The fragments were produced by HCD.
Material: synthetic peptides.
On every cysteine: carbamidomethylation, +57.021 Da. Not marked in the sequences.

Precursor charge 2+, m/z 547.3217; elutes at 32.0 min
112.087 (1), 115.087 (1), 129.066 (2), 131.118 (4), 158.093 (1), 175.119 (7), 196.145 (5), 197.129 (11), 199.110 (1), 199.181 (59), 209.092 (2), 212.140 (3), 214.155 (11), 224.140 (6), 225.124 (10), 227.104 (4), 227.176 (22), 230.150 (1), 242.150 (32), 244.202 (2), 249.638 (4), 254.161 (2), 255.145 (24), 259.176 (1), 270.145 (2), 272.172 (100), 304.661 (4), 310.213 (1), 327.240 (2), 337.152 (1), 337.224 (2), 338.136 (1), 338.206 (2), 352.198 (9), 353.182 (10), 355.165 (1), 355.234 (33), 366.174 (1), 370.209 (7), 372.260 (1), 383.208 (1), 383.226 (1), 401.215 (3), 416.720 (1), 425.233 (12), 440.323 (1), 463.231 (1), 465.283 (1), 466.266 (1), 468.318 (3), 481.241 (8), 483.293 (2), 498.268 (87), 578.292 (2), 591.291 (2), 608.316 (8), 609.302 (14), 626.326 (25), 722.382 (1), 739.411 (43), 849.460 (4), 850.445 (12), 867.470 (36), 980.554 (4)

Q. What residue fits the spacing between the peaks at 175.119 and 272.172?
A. Gap 97.053: proline (P), residue mass 97.053.

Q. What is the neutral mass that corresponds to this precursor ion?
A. 1092.629 Da, found by subtracting 1.00728 from the m/z and multiplying the difference by 2.

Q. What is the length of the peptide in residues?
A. Its length is 9 residues.

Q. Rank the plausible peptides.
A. LLQLQPEPR
Est. probability: 0.99

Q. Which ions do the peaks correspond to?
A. R-NH3 immonium (112.087), y1-NH3 (158.093), y1 (175.119), a2 (199.181), internal-PE-H2O (209.092), internal-LQ-CO (214.155), internal-PE (227.104), b2 (227.176), internal-LQ (242.150), y4 2+ (249.638), y2-H2O (254.161), y2-NH3 (255.145), y2 (272.172), y5-H2O 2+ (304.661), a3 (327.240), b3-H2O (337.224), b3-NH3 (338.206), b3 (355.234), y6 2+ (370.209), y3-H2O (383.208), y3 (401.215), y7-H2O 2+ (425.233), a4 (440.323), b4 (468.318), y4-NH3 (481.241), internal-LQLQ (483.293), y4 (498.268), y5-H2O (608.316), y5-NH3 (609.302), y5 (626.326), y6-NH3 (722.382), y6 (739.411), y7-H2O (849.460), y7-NH3 (850.445), y7 (867.470), y8 (980.554)